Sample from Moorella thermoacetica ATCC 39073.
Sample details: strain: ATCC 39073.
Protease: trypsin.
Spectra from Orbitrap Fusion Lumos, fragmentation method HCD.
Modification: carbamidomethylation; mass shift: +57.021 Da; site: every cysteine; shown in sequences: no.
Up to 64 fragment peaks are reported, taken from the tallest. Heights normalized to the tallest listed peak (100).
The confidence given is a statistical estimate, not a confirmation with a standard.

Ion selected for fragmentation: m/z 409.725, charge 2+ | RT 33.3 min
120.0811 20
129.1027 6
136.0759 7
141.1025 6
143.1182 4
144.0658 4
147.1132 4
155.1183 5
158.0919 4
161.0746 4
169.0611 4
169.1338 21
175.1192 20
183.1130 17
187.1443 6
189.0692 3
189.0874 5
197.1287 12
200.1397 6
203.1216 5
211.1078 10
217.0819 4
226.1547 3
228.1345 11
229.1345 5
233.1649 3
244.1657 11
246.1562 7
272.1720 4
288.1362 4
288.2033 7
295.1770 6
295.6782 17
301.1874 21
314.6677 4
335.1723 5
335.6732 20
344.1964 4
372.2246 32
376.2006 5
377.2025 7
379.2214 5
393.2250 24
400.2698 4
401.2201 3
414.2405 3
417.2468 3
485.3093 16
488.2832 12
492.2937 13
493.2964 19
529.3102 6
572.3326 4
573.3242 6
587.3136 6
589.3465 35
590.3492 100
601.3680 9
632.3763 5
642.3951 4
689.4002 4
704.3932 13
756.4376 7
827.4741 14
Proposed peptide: EGFLAGPK (near certain)
Bond coverage: 7 of 7 | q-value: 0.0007
Labelled peaks: [(147.1132, "y_1 +K"), (244.1657, "y_2 +P"), (301.1874, "y_3 +G"), (372.2246, "y_4 +A"), (485.3093, "y_5 +L"), (632.3763, "y_6 +F"), (689.4002, "y_7 +G"), (129.1027, "y_1-H2O"), (226.1547, "y_2-H2O"), (169.0611, "b_2-H2O"), (120.0811, "F immonium")]
Another precursor seems to contribute: IGMVANLEKPR [z=3] - y_1 175.1192, y_2 272.1720, y_3 400.2698, b_4 401.2201, y_4 529.3102, y_5 642.3951, y_6 756.4376, y_7 827.4741